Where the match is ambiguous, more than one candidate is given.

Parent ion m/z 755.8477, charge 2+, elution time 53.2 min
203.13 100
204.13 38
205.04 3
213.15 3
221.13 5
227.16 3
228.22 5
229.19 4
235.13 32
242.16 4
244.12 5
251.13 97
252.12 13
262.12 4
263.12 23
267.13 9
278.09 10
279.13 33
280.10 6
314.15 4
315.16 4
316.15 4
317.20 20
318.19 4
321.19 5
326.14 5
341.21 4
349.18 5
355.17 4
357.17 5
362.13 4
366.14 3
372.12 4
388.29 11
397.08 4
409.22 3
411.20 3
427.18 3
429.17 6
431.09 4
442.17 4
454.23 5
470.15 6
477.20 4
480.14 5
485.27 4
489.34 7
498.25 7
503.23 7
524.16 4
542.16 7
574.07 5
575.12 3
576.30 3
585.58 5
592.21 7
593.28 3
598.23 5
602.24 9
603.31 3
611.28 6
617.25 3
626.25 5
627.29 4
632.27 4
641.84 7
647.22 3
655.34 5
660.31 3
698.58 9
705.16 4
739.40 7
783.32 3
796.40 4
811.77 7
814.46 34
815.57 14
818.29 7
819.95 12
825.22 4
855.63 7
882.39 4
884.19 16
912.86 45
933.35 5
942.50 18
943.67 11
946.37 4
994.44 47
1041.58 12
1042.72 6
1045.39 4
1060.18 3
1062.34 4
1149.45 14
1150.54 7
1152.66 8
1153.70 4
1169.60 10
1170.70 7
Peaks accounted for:
* 317.20 = y3 +IGK
* 503.23 = y4 +W
* 632.27 = y5 +E
* 933.35 = y7 +DW
* 1149.45 = y9 +SE
* 698.58 = y11^2+ +FV
* 263.12 = b2 +DF
* 362.13 = b3 +V
* 485.27 = y4-H2O
* 431.09 = b4-H2O
* 235.13 = a2
* 1150.54 = y9 iso1
Best hit: DFVSEDWEWIGK (0.90)
Modified residues: none
Molecular formula: C71H95N15O22
Calculated monoisotopic mass: 1509.6776 Da
Explained intensity: 13%
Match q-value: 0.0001
Taxon: Bacillus subtilis

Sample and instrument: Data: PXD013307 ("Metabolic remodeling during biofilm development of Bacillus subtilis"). Taxonomy: Bacillus subtilis subsp. subtilis NCIB 3610 = ATCC 6051 = DSM 10. Sample conditions: strain: NCIB 3610; material: pellicle biofilm cells; time: 28 h. Proteins were digested with trypsin. Fragmentation | HCD. Fragment m/z values are accurate only to about 0.5.